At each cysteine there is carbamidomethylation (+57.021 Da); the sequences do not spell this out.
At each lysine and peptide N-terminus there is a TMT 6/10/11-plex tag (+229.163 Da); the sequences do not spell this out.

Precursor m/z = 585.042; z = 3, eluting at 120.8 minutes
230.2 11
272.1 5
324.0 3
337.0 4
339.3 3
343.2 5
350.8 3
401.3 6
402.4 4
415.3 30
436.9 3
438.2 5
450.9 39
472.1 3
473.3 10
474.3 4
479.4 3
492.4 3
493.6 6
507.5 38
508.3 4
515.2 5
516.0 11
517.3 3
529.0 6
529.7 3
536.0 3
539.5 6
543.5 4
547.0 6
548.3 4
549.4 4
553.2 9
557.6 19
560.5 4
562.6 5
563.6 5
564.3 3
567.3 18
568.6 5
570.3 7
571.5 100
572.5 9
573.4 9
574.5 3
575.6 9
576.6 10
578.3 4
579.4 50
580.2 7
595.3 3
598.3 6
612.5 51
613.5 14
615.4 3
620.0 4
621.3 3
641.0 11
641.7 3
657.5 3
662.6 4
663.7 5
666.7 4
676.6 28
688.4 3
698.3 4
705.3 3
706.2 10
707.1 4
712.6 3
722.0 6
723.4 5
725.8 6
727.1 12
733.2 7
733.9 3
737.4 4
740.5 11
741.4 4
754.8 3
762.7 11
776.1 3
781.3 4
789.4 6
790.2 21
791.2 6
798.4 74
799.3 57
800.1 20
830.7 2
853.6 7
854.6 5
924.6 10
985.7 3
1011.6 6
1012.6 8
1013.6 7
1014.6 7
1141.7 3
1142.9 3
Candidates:
1. LKEALQPLINR [very high, 99%]
PTMs: only the fixed ones | Molecular formula: C74[13C]8H143N19[15N]2O20 | Bonds covered: 7 of 10 | Observed mass: 1752.104 Da
Peak identities:
m/z 343.2: b1
m/z 415.3: b3++
m/z 450.9: b4++
m/z 507.5: b5++
m/z 571.5: b6++
m/z 579.4: p-H2O+++
m/z 612.5: y5
m/z 613.5: y5 isotope
m/z 676.6: b8++
m/z 706.2: y10++
m/z 740.5: y6
m/z 741.4: y6 isotope
m/z 790.2: b10++
m/z 853.6: y7
m/z 924.6: y8
m/z 1141.7: b6

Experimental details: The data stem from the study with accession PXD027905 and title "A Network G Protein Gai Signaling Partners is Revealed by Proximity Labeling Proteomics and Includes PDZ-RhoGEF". Organism of origin: Homo sapiens. Cleavage enzyme: trypsin. Data were collected with CID fragmentation on Orbitrap Fusion. MS2 resolution: low (0.5 m/z tolerance).